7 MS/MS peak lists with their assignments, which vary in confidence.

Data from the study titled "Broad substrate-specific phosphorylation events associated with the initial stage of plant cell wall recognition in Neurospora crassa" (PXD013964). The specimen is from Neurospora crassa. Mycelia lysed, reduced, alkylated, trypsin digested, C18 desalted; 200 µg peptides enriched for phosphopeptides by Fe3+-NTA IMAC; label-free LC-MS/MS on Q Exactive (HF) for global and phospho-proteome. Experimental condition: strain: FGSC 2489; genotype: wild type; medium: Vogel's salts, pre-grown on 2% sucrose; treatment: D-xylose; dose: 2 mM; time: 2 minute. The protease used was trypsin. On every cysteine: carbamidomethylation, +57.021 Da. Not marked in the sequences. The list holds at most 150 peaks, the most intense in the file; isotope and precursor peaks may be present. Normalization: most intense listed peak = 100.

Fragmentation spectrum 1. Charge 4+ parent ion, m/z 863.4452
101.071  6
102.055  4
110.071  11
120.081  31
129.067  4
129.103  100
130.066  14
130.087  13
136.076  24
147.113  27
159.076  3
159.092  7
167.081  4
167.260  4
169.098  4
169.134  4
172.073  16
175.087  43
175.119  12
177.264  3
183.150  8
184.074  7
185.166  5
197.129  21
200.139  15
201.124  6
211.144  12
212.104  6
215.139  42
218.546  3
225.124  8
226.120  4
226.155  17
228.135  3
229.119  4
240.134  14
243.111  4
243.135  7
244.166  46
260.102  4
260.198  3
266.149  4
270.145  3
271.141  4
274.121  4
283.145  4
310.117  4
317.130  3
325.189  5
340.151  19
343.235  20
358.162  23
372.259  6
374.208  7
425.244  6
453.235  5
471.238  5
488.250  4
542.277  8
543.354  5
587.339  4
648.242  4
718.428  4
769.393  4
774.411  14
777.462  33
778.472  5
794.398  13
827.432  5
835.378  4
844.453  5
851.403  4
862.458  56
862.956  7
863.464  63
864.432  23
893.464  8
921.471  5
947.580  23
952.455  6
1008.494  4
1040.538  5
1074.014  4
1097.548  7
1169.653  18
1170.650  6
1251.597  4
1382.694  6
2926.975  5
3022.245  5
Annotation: 147.113 [y1] | 244.166 [y2] | 372.259 [y3] | 774.411 [y6] | 921.471 [y7] | 1008.494 [y8] | 1251.597 [y10] | 243.135 [b2] | 358.162 [b3] | 471.238 [b4] | 542.277 [b5] | 129.103 [y1-H2O] | 130.087 [y1-NH3] | 226.155 [y2-H2O] | 1074.014 [y19-H2O(2+)] | 225.124 [b2-H2O] | 340.151 [b3-H2O] | 453.235 [b4-H2O] | 1040.538 [b19-NH3(2+)] | 102.055 [a1] | 215.139 [a2] | 374.208 [PIY internal] | 101.071 [imm(Q)] | 110.071 [imm(H)] | 120.081 [imm(F)] | 136.076 [imm(Y)] | 159.092 [imm(W)]
Proposed peptides:
- ELDLAKPIYLQTAKNGHFGTN(+0.98)QSFSWEKPK at M+2 - about even
- ELDLAKPIYLQTAKN(+0.98)GHFGTNQSFSWEKPK at M+2 - less likely
- ELDLAKPIYLQTAKNGHFGTNQ(+0.98)SFSWEKPK at M+2 - less likely
Protein: S-adenosylmethionine synthase (eth-1, P48466)

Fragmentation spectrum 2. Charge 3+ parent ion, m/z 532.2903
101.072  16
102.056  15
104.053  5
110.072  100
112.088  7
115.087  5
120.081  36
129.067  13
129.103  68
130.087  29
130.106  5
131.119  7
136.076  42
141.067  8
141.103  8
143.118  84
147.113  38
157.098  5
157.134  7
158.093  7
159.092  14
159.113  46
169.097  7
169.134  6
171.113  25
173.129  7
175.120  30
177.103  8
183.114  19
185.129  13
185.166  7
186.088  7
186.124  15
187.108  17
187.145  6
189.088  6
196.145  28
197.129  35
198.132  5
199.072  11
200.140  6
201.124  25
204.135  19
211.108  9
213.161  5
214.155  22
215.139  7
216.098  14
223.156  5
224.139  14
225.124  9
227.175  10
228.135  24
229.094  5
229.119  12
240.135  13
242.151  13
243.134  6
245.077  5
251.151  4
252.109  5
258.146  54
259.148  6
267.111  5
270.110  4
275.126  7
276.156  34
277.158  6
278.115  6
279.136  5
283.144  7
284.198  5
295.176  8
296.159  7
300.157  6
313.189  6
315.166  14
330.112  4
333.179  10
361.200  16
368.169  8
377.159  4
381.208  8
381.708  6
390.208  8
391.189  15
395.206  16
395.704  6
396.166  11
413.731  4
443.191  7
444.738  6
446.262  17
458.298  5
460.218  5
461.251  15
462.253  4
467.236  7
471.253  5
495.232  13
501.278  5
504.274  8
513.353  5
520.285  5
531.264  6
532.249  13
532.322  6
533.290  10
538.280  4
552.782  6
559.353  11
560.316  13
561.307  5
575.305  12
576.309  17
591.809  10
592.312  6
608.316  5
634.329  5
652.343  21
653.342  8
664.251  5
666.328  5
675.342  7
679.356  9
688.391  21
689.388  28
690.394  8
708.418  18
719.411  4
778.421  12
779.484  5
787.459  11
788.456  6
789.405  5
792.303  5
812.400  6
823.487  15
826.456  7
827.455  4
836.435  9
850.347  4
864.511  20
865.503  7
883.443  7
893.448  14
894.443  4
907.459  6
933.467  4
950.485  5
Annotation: 147.113 [y1] | 276.156 [y2] | 391.189 [y3] | 504.274 [y4] | 575.305 [y5] | 688.391 [y6] | 787.459 [y7] | 591.809 [y11(2+)] | 242.151 [b2] | 313.189 [b3] | 129.103 [y1-H2O] | 130.087 [y1-NH3] | 258.146 [y2-H2O] | 224.139 [b2-H2O] | 225.124 [b2-NH3] | 295.176 [b3-H2O] | 296.159 [b3-NH3] | 652.343 [b7-H2O] | 789.405 [b8-H2O] | 395.206 [b8-H2O(2+)] | 444.738 [b9-H2O(2+)] | 501.278 [b10-H2O(2+)] | 101.072 [a1] | 214.155 [a2] | 228.135 [AVG internal] | 284.198 [LAV internal] | 300.157 [ALD internal] | 315.166 [AVGS internal] | 396.166 [GSNH internal] | 102.056 [imm(E)] | 110.072 [imm(H)] | 130.106 [y1-H2O isotope] | 259.148 [y2-H2O isotope] | 277.158 [y2 isotope] | 395.704 [b8-H2O(2+) isotope] | 576.309 [y5 isotope] | 592.312 [y11(2+) isotope] | 653.342 [b7-H2O isotope] | 689.388 [y6 isotope] | 690.394 [y6 2nd isotope] | 788.456 [y7 isotope]
Proposed peptides:
- QLAVGSNHVLALDEK at M+1 - almost certain
Modifications: none
Molecular formula: C69H116N20O23
Protein: RCC1-like domain-containing protein (NCU05513, Q7S6S6)
Residues whose order the peaks leave open: Q1-L2, G5-H8

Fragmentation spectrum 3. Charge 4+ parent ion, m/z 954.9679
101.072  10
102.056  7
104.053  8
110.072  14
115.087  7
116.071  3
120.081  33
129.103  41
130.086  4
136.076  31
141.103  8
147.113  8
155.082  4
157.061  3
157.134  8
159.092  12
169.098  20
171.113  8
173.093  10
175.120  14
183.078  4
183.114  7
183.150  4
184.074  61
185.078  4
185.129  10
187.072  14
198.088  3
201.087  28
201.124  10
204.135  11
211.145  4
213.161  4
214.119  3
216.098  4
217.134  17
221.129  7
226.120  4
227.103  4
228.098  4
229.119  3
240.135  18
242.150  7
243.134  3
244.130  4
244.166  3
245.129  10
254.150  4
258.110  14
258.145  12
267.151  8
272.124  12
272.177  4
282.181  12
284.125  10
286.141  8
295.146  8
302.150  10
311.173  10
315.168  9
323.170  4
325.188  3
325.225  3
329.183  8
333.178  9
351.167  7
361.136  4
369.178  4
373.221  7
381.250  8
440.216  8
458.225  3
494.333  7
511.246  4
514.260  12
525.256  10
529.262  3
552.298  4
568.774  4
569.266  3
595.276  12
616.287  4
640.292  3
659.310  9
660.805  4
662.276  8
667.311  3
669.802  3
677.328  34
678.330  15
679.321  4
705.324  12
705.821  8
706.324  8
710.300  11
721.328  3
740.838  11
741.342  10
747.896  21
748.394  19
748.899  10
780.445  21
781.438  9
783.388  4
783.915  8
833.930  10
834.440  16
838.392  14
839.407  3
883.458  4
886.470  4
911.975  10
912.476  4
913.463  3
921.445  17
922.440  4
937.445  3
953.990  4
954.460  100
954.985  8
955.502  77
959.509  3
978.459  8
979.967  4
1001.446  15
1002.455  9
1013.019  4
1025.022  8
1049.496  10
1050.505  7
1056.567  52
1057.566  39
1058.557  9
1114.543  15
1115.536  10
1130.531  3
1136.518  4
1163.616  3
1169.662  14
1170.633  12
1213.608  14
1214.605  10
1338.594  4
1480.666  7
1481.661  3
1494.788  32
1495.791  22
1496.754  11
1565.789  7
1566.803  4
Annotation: 147.113 [y1] | 204.135 [y2] | 333.178 [y3] | 595.276 [y5] | 710.300 [y6] | 838.392 [y7] | 1001.446 [y8] | 1114.543 [y9] | 1213.608 [y10] | 1494.788 [y13] | 747.896 [y13(2+)] | 1565.789 [y14] | 833.930 [y15(2+)] | 883.458 [y16(2+)] | 911.975 [y17(2+)] | 514.260 [b4] | 677.328 [b5] | 921.445 [b7] | 978.459 [b8] | 1049.496 [b9] | 525.256 [b9(2+)] | 1136.518 [b10] | 568.774 [b10(2+)] | 1338.594 [b12] | 669.802 [b12(2+)] | 705.324 [b13(2+)] | 1480.666 [b14] | 740.838 [b14(2+)] | 129.103 [y1-H2O] | 130.086 [y1-NH3] | 315.168 [y3-H2O] | 659.310 [b5-H2O] | 660.805 [b12-H2O(2+)] | 198.088 [GAS-H2O internal] | 216.098 [GAS internal] | 240.135 [APA internal] | 258.110 [DAA internal] | 258.145 [GVT internal] | 272.124 [AEA internal] | 282.181 [PAI internal] | 286.141 [EGV internal] | 302.150 [PFG internal] | 329.183 [GVTA internal] | 361.136 [ASSD internal] | 381.250 [PAIV internal] | 494.333 [PAIVL internal] | 102.056 [imm(E)] | 120.081 [imm(F)] | 136.076 [imm(Y)] | 678.330 [b5 isotope] | 705.821 [b13(2+) isotope] | 706.324 [b13(2+) 2nd isotope] | 741.342 [b14(2+) isotope] | 748.394 [y13(2+) isotope] | 748.899 [y13(2+) 2nd isotope] | 912.476 [y17(2+) isotope] | 922.440 [b7 isotope] | 1002.455 [y8 isotope] | 1050.505 [b9 isotope] | 1214.605 [y10 isotope] | 1481.661 [b14 isotope] | 1495.791 [y13 isotope] | 1566.803 [y14 isotope]
Proposed peptides:
- LRDEYPFGASSDAALAEAEGVTAPAIVLYKDFDEGK at M+1 - almost certain
Modifications: none
Molecular formula: C171H259N41O58
Protein: Protein disulfide-isomerase (NCU09223, Q7S399)
Residues whose order the peaks leave open: L1-E4, P6-F7, S11-D12, L15-E19, P24-I26, F32-D33

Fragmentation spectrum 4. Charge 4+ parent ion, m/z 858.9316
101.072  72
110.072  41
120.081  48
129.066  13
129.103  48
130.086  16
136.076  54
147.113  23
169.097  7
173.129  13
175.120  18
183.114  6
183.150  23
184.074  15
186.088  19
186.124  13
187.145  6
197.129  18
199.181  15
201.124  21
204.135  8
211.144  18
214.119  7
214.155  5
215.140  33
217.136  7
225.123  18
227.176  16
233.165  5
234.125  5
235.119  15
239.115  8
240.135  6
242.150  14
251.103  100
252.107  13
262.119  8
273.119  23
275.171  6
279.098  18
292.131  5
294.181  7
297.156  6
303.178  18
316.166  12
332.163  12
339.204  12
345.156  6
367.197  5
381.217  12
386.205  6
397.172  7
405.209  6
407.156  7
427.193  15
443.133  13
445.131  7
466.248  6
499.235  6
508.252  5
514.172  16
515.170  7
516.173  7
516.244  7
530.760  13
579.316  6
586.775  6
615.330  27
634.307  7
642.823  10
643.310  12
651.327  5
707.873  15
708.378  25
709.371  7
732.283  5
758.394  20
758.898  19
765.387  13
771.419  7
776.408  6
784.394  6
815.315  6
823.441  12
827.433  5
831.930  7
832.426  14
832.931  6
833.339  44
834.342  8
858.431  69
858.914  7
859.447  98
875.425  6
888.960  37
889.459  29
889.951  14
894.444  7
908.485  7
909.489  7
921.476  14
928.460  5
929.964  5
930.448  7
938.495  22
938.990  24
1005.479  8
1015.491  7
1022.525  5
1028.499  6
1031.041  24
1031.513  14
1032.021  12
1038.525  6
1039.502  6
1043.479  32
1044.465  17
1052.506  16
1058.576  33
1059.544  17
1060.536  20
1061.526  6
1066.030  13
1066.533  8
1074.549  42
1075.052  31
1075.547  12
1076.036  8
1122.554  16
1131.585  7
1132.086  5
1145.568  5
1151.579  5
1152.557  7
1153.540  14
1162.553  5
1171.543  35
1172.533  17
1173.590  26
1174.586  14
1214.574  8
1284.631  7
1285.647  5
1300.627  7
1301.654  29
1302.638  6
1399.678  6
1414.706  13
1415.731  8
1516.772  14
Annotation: 147.113 [y1] | 294.181 [y2] | 381.217 [y3] | 615.330 [y5] | 771.419 [y6] | 1058.576 [y9] | 1173.590 [y10] | 1301.654 [y11] | 651.327 [y11(2+)] | 707.873 [y12(2+)] | 758.394 [y13(2+)] | 831.930 [y14(2+)] | 888.960 [y15(2+)] | 938.495 [y16(2+)] | 1031.041 [y18(2+)] | 1074.549 [y19(2+)] | 279.098 [b2] | 407.156 [b3] | 732.283 [b6] | 833.339 [b7] | 1043.479 [b9] | 1171.543 [b10] | 1284.631 [b11] | 642.823 [b11(2+)] | 1066.030 [b19(2+)] | 129.103 [y1-H2O] | 130.086 [y1-NH3] | 1022.525 [y18-NH3(2+)] | 1122.554 [y20-NH3(2+)] | 1153.540 [b10-H2O] | 634.307 [b11-NH3(2+)] | 251.103 [a2] | 1015.491 [a9] | 173.129 [LS-CO internal] | 183.114 [LS-H2O internal] | 183.150 [PL-CO internal] | 186.088 [GQ internal] | 186.124 [VN-CO internal] | 187.145 [TL-CO internal] | 197.129 [TL-H2O internal] | 201.124 [LS internal] | 211.144 [PL internal] | 214.119 [VN internal] | 214.155 [LQ-CO internal] | 215.140 [TL internal] | 234.125 [NF-CO internal] | 235.119 [PH internal] | 239.115 [HT internal] | 242.150 [LQ internal] | 262.119 [NF internal] | 273.119 [SGQ internal] | 292.131 [YQ internal] | 339.204 [PLQ internal] | 386.205 [QLSG internal] | 427.193 [TSHT internal] | 101.072 [imm(Q)] | 110.072 [imm(H)] | 120.081 [imm(F)] | 136.076 [imm(Y)] | 252.107 [a2 isotope] | 708.378 [y12(2+) isotope] | 758.898 [y13(2+) isotope] | 832.426 [y14(2+) isotope] | 832.931 [y14(2+) 2nd isotope] | 834.342 [b7 isotope] | 889.459 [y15(2+) isotope] | 938.990 [y16(2+) isotope] | 1066.533 [b19(2+) isotope] | 1075.052 [y19(2+) isotope] | 1075.547 [y19(2+) 2nd isotope] | 1174.586 [y10 isotope]
Proposed peptides:
- DYQTSHTPLQLSGQVNFTLQDSLSRPHSFK at M+1 - almost certain
Modifications: none
Molecular formula: C151H231N43O49
Protein: Multifunctional protein pyr-3 (pyr-3, Q7S8A6)
Residues whose order the peaks leave open: D1-Y2, T4-H6, P8-L9, G13-Q14, S22-S24, P26-H27

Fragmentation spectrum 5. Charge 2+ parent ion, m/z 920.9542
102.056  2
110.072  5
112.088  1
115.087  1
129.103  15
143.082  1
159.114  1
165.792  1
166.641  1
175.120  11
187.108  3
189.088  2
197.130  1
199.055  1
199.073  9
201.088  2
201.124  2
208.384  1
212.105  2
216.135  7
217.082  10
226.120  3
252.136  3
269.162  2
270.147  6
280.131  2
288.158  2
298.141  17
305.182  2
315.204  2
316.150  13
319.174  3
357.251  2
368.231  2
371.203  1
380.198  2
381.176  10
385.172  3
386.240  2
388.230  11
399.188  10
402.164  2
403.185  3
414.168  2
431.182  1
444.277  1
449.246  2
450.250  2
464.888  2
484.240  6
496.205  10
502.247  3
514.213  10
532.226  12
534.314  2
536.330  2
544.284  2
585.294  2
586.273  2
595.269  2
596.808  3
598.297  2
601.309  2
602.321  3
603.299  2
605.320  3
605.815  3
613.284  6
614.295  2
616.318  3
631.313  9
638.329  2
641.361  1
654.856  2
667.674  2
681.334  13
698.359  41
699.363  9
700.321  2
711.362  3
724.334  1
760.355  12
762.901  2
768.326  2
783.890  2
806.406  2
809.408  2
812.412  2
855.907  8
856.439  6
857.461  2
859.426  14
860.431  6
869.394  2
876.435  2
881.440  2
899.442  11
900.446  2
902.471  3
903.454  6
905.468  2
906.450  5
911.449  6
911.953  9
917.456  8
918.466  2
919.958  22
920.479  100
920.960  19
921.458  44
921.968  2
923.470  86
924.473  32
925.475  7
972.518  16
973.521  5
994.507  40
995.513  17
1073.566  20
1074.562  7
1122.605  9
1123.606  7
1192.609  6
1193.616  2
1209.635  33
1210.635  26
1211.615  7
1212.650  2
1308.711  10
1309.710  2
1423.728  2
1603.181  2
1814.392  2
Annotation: 175.120 [y1] | 319.174 [y3] | 544.284 [y5] | 601.309 [y6] | 698.359 [y7] | 923.470 [y9] | 994.507 [y10] | 1122.605 [y11] | 1209.635 [y12] | 605.320 [y12(2+)] | 1308.711 [y13] | 654.856 [y13(2+)] | 1423.728 [y14] | 762.901 [y15(2+)] | 217.082 [b2] | 316.150 [b3] | 532.226 [b5] | 917.456 [b9] | 681.334 [y7-NH3] | 905.468 [y9-H2O] | 906.450 [y9-NH3] | 1192.609 [y12-NH3] | 596.808 [y12-NH3(2+)] | 199.073 [b2-H2O] | 298.141 [b3-H2O] | 399.188 [b4-H2O] | 514.213 [b5-H2O] | 613.284 [b6-H2O] | 700.321 [b7-H2O] | 899.442 [b9-H2O] | 102.056 [a1] | 189.088 [a2] | 288.158 [a3] | 911.449 [p-H2O(2+)] | 911.953 [p-NH3(2+)] | 159.114 [SV-CO internal] | 187.108 [SV internal] | 201.124 [VT internal] | 216.135 [SK internal] | 226.120 [PQ internal] | 252.136 [PGP internal] | 315.204 [VSK internal] | 386.240 [VSKA internal] | 403.185 [SVTD internal] | 112.088 [imm(R-NH3)] | 699.363 [y7 isotope] | 900.446 [b9-H2O isotope] | 918.466 [b9 isotope] | 924.473 [y9 isotope] | 925.475 [y9 2nd isotope] | 995.513 [y10 isotope] | 1123.606 [y11 isotope] | 1193.616 [y12-NH3 isotope] | 1210.635 [y12 isotope] | 1309.710 [y13 isotope]
Proposed peptides:
- ESVTDVSKAPQPGPQSGR at M+1 - highly likely
Modifications: none
Molecular formula: C76H126N24O29
Protein: NADH-ubiquinone oxidoreductase 24 kDa subunit, mitochondrial (nuo-24, P40915)
Residues whose order the peaks leave open: E1-S2, P10-Q11, P14-Q15, S16-G17

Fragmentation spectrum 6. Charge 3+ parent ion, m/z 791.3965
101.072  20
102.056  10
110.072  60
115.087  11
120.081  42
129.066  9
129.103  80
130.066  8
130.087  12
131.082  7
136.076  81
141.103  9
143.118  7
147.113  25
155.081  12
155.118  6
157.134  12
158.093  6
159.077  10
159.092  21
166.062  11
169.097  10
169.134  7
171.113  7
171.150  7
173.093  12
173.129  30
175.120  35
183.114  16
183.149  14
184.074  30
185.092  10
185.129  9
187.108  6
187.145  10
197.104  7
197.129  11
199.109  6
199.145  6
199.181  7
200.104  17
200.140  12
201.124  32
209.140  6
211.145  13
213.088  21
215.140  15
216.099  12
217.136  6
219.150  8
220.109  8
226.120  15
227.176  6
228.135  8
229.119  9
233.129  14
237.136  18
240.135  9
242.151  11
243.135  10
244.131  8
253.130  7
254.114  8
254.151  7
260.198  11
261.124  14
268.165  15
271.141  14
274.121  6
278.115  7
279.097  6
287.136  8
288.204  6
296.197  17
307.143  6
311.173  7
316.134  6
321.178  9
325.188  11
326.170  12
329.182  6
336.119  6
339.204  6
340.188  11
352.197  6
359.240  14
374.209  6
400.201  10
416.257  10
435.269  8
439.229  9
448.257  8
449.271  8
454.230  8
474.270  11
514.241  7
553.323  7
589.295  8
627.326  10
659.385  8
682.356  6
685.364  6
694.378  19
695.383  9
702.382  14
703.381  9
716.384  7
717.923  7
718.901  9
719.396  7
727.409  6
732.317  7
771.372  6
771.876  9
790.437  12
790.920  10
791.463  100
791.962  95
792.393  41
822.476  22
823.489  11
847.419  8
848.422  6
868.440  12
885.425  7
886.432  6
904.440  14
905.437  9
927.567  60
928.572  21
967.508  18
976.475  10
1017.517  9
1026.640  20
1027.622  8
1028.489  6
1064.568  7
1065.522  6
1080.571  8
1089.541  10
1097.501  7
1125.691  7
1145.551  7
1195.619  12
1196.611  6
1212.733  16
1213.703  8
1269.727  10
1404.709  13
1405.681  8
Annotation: 175.120 [y1] | 288.204 [y2] | 359.240 [y3] | 474.270 [y4] | 589.295 [y5] | 702.382 [y6] | 904.440 [y8] | 1017.517 [y9] | 1404.709 [y14] | 771.372 [y15(2+)] | 885.425 [y17(2+)] | 1028.489 [y21(2+)] | 201.124 [b2] | 158.093 [y1-NH3] | 685.364 [y6-NH3] | 400.201 [y7-H2O(2+)] | 183.114 [b2-H2O] | 296.197 [b3-H2O] | 173.129 [a2] | 110.072 [imm(H)] | 703.381 [y6 isotope] | 771.876 [y15(2+) isotope] | 905.437 [y8 isotope]
Proposed peptides:
- ISIAGGTPMHGASTALSDLDDAIR at M+3 - highly likely
Modifications: none
Molecular formula: C99H165N29O36S
Protein: C2HC5 finger protein (NCU04855, Q7S389)
Residues whose order the peaks leave open: I1-S2, A4-T7, P8-M9, G11-A15, S17-D18

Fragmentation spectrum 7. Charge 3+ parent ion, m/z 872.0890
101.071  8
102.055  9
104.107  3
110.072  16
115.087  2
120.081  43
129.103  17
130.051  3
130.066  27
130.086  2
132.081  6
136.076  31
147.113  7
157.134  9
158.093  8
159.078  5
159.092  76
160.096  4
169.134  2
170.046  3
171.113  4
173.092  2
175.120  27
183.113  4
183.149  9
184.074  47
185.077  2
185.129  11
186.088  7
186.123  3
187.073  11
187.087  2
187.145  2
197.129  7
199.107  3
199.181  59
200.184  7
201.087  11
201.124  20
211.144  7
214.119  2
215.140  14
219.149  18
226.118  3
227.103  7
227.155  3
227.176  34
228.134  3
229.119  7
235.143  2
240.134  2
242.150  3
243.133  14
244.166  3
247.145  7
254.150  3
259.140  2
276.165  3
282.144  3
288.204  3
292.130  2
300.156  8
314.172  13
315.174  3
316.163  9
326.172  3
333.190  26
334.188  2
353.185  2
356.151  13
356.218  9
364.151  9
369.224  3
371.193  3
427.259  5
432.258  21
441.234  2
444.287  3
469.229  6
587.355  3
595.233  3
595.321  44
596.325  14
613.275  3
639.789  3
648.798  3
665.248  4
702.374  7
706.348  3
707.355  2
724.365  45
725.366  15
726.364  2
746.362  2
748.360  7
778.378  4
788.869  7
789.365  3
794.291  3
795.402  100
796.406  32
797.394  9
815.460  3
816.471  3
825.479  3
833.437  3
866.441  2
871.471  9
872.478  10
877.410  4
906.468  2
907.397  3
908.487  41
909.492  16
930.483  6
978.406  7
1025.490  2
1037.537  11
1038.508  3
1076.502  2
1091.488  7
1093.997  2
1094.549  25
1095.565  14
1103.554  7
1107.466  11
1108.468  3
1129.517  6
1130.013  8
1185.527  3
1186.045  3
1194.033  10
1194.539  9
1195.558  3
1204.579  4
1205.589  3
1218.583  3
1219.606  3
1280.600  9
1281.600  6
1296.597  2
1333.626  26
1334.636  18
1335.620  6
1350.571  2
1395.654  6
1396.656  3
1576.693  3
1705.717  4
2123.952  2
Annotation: 175.120 [y1] | 276.165 [y2] | 333.190 [y3] | 432.258 [y4] | 595.321 [y5] | 724.365 [y6] | 795.402 [y7] | 908.487 [y8] | 1037.537 [y9] | 1094.549 [y10] | 1395.654 [y12] | 1129.517 [y19(2+)] | 1194.033 [y20(2+)] | 227.176 [b2] | 356.218 [b3] | 427.259 [b4] | 825.479 [b7] | 1218.583 [b10] | 1333.626 [b11] | 788.869 [b13(2+)] | 1091.488 [b18(2+)] | 158.093 [y1-NH3] | 259.140 [y2-NH3] | 316.163 [y3-NH3] | 706.348 [y6-H2O] | 778.378 [y7-NH3] | 1185.527 [y20-NH3(2+)] | 199.181 [a2] | 157.134 [AL-CO internal] | 159.078 [GT internal] | 173.092 [EA-CO internal] | 185.129 [AL internal] | 187.073 [GE internal] | 201.087 [EA internal] | 215.140 [LE-CO internal] | 243.133 [LE internal] | 282.144 [GEI-H2O internal] | 300.156 [GEI internal] | 314.172 [LEA internal] | 364.151 [AEY internal] | 371.193 [GEIA internal] | 102.055 [imm(E)] | 136.076 [imm(Y)] | 159.092 [imm(W)] | 160.096 [imm(W) isotope] | 200.184 [a2 isotope] | 315.174 [LEA internal isotope] | 596.325 [y5 isotope] | 707.355 [y6-H2O isotope] | 725.366 [y6 isotope] | 726.364 [y6 2nd isotope] | 789.365 [b13(2+) isotope] | 796.406 [y7 isotope] | 909.492 [y8 isotope] | 1130.013 [y19(2+) isotope] | 1194.539 [y20(2+) isotope] | 1334.636 [b11 isotope] | 1396.656 [y12 isotope]
Proposed peptides:
- LLEALERYDDDWGEIAEYVGTR at M+1 - almost certain
Modifications: none
Molecular formula: C116H173N29O40
Protein: RSC complex subunit (NCU08003, Q7SAN7)
Residues whose order the peaks leave open: L5-R7, Y8-D10